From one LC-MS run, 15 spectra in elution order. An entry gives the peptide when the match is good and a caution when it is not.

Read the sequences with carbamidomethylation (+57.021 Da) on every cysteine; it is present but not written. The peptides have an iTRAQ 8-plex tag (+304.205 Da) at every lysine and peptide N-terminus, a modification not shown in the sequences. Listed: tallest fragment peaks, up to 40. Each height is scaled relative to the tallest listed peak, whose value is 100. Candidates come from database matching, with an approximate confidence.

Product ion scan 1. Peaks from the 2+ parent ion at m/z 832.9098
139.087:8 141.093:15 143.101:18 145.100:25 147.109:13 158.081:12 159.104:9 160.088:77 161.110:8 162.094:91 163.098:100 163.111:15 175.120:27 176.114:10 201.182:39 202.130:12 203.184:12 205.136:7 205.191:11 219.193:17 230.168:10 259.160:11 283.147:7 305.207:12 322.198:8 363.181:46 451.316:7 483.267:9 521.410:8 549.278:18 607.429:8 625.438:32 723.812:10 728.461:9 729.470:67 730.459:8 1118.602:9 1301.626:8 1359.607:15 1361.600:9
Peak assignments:
175.120,y1
363.181,y3
1301.626,b5
Ranking:
* KCCEDGMR with an M+1 precursor 25%

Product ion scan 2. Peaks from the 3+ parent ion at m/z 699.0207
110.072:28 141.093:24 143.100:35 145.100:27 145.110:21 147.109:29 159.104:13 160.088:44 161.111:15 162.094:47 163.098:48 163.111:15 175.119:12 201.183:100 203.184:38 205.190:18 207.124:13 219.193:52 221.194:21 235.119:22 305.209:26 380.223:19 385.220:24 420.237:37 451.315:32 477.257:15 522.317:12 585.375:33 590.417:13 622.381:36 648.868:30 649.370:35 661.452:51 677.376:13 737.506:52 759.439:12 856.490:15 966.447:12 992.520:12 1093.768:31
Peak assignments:
451.315,y1
622.381,y3
759.439,y4
380.223,y4 2+
856.490,y5
420.237,b1
477.257,b2
677.376,b4
966.447,b6
110.072,Imm-H
305.209,whole tag
Ranking:
* DGISCEASNPHGNK with an M+1 precursor 98%
Monoisotopic mass: 2093.0421 Da
Matched intensity: 22%
Backbone bonds with an ion: 8 of 13
Organism: Homo sapiens

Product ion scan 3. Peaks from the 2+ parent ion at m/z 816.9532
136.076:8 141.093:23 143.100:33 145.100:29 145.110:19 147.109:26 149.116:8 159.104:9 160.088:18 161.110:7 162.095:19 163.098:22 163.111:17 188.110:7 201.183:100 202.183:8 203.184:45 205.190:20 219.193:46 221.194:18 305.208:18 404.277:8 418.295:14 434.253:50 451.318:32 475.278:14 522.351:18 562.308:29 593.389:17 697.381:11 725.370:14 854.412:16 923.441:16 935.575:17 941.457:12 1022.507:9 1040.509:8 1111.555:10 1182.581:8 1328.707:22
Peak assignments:
451.318,y1
522.351,y2
593.389,y3
434.253,b1
562.308,b2
725.370,b3
854.412,b4
941.457,b5
1040.509,b6
1111.555,b7
1182.581,b8
923.441,b5-H2O
1022.507,b6-H2O
697.381,a3
136.076,Imm-Y
305.208,whole tag
Ranking:
* Q(deam)QYESVAAK 98%
Monoisotopic mass: 1631.8980 Da
Mass error: -3.8 ppm
Matched intensity: 33%
Backbone bonds with an ion: 8 of 8
Organism: Homo sapiens

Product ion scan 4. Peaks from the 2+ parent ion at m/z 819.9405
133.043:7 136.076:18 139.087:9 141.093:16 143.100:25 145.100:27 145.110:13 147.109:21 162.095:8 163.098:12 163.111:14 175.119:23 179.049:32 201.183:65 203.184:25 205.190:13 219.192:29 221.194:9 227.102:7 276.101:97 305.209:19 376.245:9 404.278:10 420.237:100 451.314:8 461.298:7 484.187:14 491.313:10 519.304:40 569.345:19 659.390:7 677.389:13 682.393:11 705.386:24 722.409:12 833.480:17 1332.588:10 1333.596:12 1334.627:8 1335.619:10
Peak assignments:
179.049,y1
276.101,y2
420.237,b1
519.304,b2
705.386,b3
569.345,b4 2+
682.393,b6 2+
484.187,y4-H2O
722.409,b7-NH3 2+
491.313,a2
677.389,a3
227.102,PE internal
133.043,Imm-C(cam)
Ranking:
* DVWKPEPC 98%
Monoisotopic mass: 1637.8697 Da
Mass error: -2.0 ppm
Matched intensity: 47%
Backbone bonds with an ion: 6 of 7
Peptide ends: one end was not made by the enzyme

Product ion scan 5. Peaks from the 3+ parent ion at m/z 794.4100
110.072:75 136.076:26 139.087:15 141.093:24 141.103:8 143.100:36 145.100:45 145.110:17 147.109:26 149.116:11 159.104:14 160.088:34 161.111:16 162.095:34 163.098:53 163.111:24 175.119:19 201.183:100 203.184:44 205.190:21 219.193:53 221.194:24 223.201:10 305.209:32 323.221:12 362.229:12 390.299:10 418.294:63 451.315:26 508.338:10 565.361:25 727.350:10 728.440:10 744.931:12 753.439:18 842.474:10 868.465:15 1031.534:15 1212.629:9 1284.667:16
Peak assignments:
451.315,y1
508.338,y2
753.439,y5
868.465,y6
1031.534,y7
418.294,b1
565.361,b2
728.440,b3
842.474,b4
1212.629,b7
390.299,a1
110.072,Imm-H
136.076,Imm-Y
305.209,whole tag
Ranking:
* IFYNQQNHYDGSTGK with an M+1 precursor 99%
Monoisotopic mass: 2379.2069 Da
Matched intensity: 33%
Backbone bonds with an ion: 10 of 14
Organism: Homo sapiens

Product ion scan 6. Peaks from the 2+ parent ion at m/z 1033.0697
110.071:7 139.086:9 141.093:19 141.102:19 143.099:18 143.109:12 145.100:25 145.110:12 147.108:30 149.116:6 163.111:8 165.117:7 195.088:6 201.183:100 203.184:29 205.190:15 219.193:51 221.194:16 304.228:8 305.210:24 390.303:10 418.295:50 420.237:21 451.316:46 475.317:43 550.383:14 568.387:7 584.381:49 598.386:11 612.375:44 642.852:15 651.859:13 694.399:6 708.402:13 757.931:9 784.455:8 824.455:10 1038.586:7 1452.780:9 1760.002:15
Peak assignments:
451.316,y1
598.386,y2
784.455,y4
418.295,b1
475.317,b2
612.375,b3
824.455,b5
1038.586,b7
390.303,a1
584.381,a3
110.071,Imm-H
305.210,whole tag
Ranking:
* LGHPDTLNQGEFK with an M+1 precursor 99%
Monoisotopic mass: 2063.1261 Da
Matched intensity: 38%
Backbone bonds with an ion: 8 of 12
Organism: Homo sapiens

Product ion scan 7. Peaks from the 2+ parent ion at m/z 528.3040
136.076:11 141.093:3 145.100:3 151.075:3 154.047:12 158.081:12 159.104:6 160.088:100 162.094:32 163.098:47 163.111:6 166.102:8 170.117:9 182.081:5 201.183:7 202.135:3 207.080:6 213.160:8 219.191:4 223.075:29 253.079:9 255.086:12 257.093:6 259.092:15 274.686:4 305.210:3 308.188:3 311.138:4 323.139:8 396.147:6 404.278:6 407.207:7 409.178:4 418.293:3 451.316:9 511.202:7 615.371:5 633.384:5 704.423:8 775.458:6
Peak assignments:
182.081,y1
404.278,b1
633.384,b4
704.423,b5
775.458,b6
615.371,b4-H2O
136.076,Imm-Y
305.210,whole tag
Ranking:
* VGATAAVY 75%

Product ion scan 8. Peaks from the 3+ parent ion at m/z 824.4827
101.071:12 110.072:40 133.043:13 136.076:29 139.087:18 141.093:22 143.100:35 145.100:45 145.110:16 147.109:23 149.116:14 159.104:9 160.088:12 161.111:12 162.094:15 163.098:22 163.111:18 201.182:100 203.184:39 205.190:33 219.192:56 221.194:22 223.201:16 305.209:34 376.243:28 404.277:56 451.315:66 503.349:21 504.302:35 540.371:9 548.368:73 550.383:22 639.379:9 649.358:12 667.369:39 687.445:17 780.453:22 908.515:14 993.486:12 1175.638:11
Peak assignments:
451.315,y1
548.368,y2
540.371,y4 2+
404.277,b1
503.349,b2
993.486,b6
101.071,Imm-Q
133.043,Imm-C(cam)
305.209,whole tag
Ranking:
* VVQCSDLGLDKVPK with an M+1 precursor 85%
Monoisotopic mass: 2469.4393 Da
Matched intensity: 27%
Backbone bonds with an ion: 6 of 13
Organism: Homo sapiens

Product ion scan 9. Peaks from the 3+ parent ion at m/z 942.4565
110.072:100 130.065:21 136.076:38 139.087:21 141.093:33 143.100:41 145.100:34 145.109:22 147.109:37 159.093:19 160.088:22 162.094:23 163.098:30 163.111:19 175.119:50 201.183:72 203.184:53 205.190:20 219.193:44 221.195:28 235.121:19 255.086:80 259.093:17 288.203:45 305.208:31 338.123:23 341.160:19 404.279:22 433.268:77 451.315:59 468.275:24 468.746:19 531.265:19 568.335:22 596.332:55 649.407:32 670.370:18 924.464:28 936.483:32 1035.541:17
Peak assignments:
175.119,y1
288.203,y2
649.407,y5
924.464,y7
531.265,y8 2+
433.268,b1
596.332,b2
936.483,b5
1035.541,b6
568.335,a2
341.160,PWG internal
110.072,Imm-H
136.076,Imm-Y
159.093,Imm-W
Ranking:
* QYPWGVAEVENGEHCDFTILR with an M+1 precursor 65%
* QYPWGVAEVEN(deam)GEHCDFTILR 25%
Organism: Homo sapiens

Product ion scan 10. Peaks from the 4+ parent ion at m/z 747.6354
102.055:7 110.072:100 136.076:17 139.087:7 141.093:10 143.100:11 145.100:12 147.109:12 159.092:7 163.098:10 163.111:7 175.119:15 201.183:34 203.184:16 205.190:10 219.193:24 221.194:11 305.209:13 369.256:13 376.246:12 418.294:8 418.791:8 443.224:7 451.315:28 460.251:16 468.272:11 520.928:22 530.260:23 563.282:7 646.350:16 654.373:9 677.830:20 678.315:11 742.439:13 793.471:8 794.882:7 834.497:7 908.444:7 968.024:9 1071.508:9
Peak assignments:
175.119,y1
460.251,y4
646.350,y6
908.444,y8
1071.508,y9
468.272,b1
654.373,b3
677.830,b9 2+
794.882,b11 2+
530.260,b11 3+
563.282,b12 3+
443.224,y4-NH3
102.055,Imm-E
110.072,Imm-H
136.076,Imm-Y
305.209,whole tag
Ranking:
* YVSHFETEGPHVLLYFDSVPTSR with an M+3 precursor 90%
Monoisotopic mass: 2983.5023 Da
Matched intensity: 48%
Backbone bonds with an ion: 10 of 22

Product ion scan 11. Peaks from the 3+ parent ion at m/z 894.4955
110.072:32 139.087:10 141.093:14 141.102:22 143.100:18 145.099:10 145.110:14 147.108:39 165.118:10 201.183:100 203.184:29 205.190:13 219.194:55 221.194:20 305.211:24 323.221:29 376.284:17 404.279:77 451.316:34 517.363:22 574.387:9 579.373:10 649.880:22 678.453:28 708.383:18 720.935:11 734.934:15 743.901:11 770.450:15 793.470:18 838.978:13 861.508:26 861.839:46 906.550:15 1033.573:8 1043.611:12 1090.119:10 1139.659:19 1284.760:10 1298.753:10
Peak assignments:
451.316,y1
579.373,y3
708.383,b7 2+
743.901,b8 2+
305.211,whole tag
Ranking:
* SKEEAFDAICQ(deam)LVAGK with an M+2 precursor 45%
* SKEEAFDAICQLVAGK with an M+3 precursor 30%

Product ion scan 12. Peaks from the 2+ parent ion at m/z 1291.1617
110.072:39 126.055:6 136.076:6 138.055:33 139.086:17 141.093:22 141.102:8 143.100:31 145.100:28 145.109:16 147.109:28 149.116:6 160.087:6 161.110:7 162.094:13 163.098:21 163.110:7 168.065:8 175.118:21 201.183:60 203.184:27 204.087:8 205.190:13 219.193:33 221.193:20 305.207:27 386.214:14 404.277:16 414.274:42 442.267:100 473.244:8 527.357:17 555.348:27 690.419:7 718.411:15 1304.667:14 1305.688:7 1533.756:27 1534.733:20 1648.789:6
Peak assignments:
175.118,y1
386.214,y3
473.244,y4
1304.667,y11
1533.756,y14
1648.789,y15
442.267,b1
555.348,b2
718.411,b3
414.274,a1
527.357,a2
690.419,a3
110.072,Imm-H
136.076,Imm-Y
Ranking:
* HLYTLDGGDIINALCFSPNR with an M+1 precursor 90%
Monoisotopic mass: 2579.3109 Da
Matched intensity: 41%
Backbone bonds with an ion: 9 of 19
Organism: Homo sapiens

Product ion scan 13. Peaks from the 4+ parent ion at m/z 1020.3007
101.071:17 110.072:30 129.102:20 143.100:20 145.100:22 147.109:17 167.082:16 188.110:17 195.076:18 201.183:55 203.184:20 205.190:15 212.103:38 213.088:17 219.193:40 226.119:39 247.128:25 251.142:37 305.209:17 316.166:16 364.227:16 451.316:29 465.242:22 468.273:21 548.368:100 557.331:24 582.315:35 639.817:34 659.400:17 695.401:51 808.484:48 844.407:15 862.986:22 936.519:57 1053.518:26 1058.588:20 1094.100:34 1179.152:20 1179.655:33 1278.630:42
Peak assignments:
451.316,y1
548.368,y2
1053.518,y6
1278.630,y8
639.817,y8 2+
468.273,b1
582.315,b2
695.401,b3
808.484,b4
862.986,b9 2+
936.519,b10 2+
1058.588,b12 2+
1094.100,b13 2+
1179.152,b15 2+
659.400,y3-H2O
226.119,PQ internal
316.166,PFA internal
101.071,Imm-Q
305.209,whole tag
1179.655,b15 2+ isotope
Ranking:
* YNILPEKEEFPFALGVQTLPQTCDEPK with an M+2 precursor 98%
Monoisotopic mass: 4075.1744 Da
Matched intensity: 58%
Backbone bonds with an ion: 13 of 26
Organism: Homo sapiens

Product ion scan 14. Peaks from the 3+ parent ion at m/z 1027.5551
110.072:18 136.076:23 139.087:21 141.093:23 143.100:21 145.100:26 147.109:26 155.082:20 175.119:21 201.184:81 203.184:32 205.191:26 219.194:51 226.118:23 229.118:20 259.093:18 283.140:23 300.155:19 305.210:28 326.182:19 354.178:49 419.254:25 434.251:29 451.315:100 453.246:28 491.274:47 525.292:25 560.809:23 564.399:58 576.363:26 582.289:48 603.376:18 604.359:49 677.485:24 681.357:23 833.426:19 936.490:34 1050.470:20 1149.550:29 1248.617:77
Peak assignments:
451.315,y1
564.399,y2
677.485,y3
419.254,b1
603.376,b3
833.426,b5
1050.470,b7
1149.550,b8
1248.617,b9
226.118,PGA internal
283.140,PGAG internal
300.155,AID internal
354.178,PGAGA internal
453.246,PGAGAV internal
305.210,whole tag
Ranking:
* NAIDDGCVVPGAGAVEVAMAEALIK with an M+2 precursor 90%
Monoisotopic mass: 3077.6351 Da
Matched intensity: 42%
Backbone bonds with an ion: 9 of 24
Organism: Homo sapiens

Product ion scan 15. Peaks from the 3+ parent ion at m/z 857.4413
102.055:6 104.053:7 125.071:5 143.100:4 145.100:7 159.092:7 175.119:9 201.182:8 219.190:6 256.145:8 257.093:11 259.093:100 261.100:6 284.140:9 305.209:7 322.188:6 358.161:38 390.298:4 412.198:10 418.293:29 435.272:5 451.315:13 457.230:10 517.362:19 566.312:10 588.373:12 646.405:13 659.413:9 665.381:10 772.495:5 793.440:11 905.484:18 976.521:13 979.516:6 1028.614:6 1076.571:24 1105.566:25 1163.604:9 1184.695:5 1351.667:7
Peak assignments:
175.119,y1
322.188,y2
435.272,y3
566.312,y4
665.381,y5
793.440,y6
979.516,y7
1076.571,y8
1163.604,y9
1351.667,y11
418.293,b1
517.362,b2
646.405,b3
905.484,b6
976.521,b7
1105.566,b8
390.298,a1
256.145,PW-CO internal
284.140,PW internal
412.198,PWQ internal
102.055,Imm-E
104.053,Imm-M
159.092,Imm-W
Ranking:
* IVEGSDAEIGMSPWQVMLFR with an M+1 precursor 99%
Monoisotopic mass: 2568.3023 Da
Matched intensity: 51%
Backbone bonds with an ion: 16 of 19
Organism: Homo sapiens

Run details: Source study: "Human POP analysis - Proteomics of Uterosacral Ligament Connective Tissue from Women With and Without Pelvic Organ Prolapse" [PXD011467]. The sample was obtained from Homo sapiens. Sample conditions: material: uterosacral ligament connective tissue. Proteins were cut into peptides with trypsin. The instrument was Q Exactive.